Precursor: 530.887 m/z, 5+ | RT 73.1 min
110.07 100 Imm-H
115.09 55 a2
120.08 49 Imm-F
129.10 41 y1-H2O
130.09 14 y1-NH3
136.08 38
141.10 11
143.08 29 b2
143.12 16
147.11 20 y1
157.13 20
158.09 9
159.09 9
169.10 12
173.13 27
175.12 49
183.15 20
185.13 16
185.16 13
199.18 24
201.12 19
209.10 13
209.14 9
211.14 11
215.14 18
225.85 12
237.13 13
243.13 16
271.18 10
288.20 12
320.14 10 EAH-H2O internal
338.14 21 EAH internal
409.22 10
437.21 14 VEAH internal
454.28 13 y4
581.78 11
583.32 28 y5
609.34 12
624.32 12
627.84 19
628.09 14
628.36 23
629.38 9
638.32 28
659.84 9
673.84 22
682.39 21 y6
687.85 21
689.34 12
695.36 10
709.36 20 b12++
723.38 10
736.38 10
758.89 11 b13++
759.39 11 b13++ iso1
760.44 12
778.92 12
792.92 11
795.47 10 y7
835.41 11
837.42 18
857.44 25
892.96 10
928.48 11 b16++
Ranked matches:
1. AALEEFSRVREEVPLELVEAHVK (high, 90%)
PTMs: none | Chemical formula: C118H192N32O37 | Monoisotopic mass: 2649.4126 Da | Share of listed intensity explained: 40% | Bond coverage: 8 of 22 | Protein's organism: Homo sapiens | Order taken from the database: L3-E12, P14-E16, A20-V22

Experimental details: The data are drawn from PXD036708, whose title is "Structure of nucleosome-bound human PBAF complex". Sample origin: Homo sapiens. Recorded for this sample: strain: Expi293F; material: purified recombinant PBAF complex bound to acetylated nucleosome; treatment: DSS cross-linking with ADP-BeF3. enzyme=trypsin. Note that the data were acquired on Q Exactive with HCD fragmentation.